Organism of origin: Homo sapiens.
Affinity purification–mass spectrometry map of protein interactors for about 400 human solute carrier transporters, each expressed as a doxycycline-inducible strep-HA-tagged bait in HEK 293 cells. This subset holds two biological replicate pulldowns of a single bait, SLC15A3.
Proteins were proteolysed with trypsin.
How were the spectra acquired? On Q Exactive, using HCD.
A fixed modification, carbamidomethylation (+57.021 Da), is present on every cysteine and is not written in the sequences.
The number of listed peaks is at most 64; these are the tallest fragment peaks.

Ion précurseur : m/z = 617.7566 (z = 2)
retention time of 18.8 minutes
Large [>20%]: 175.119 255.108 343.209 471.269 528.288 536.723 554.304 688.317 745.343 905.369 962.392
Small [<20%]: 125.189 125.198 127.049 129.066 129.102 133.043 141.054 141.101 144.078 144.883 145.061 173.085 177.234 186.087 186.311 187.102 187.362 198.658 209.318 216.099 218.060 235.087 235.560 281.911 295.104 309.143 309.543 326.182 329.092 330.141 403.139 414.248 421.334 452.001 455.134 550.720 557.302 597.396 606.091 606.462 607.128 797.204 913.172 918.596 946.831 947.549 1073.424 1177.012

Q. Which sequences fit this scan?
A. GSQGCGCGGAPAR
Probability correct: 99%

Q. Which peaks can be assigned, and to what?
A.
* 127.049 = b2-18
* 129.066 = int(GA)
* 133.043 = immonium C(cam)
* 145.061 = b2
* 175.119 = y1
* 186.087 = int(QG)
* 216.099 = int(SQ)
* 218.060 = int(GC)
* 255.108 = b3-18
* 326.182 = y3-17
* 330.141 = b4
* 343.209 = y3
* 403.139 = int(QGCG)
* 414.248 = y4
* 471.269 = y5
* 528.288 = y6
* 688.317 = y7
* 745.343 = y8
* 905.369 = y9
* 962.392 = y10
* 1073.424 = y11-17

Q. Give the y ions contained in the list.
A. y1, y3, y4, y5, y6, y7, y8, y9 and y10.

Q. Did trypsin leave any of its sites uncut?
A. No site was missed.

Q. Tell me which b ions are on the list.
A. b2 and b4.